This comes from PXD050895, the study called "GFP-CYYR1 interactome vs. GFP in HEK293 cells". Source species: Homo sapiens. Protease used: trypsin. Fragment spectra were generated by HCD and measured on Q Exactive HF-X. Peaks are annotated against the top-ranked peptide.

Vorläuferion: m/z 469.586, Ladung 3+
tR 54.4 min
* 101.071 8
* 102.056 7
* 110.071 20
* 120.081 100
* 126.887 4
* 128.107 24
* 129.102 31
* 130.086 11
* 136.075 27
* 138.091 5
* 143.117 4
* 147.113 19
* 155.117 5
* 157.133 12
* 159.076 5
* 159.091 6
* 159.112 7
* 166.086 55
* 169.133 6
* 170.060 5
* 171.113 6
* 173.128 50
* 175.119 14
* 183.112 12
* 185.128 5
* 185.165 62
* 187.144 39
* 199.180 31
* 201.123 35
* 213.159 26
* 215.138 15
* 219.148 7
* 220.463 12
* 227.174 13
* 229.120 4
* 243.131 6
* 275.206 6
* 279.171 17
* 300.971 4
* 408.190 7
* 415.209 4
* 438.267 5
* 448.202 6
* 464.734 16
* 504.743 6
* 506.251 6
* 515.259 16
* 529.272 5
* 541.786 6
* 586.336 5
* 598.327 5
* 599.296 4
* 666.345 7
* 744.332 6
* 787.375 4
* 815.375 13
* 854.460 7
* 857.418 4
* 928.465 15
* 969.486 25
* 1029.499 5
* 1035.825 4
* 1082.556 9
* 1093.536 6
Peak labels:
120.081  F immonium
166.086  y1
173.128  a2
201.123  b2
110.071  H immonium
279.171  y2
183.112  b2-18
102.056  E immonium
666.345  b7-18
1093.536  y10
529.272  b10^2
586.336  y5
Proposed peptides:
- VTLSEGPHHVALF - 99%
Chemical formula: C65H99N17O18
Calculated monoisotopic mass: 1405.7354 Da
Cleavages seen: 6 of 12
Organism: Homo sapiens
Neutral mass: 1405.736 Da
Termini: one end was not made by the enzyme
Order taken from the database: V1-T2, S4-H8, H9-V10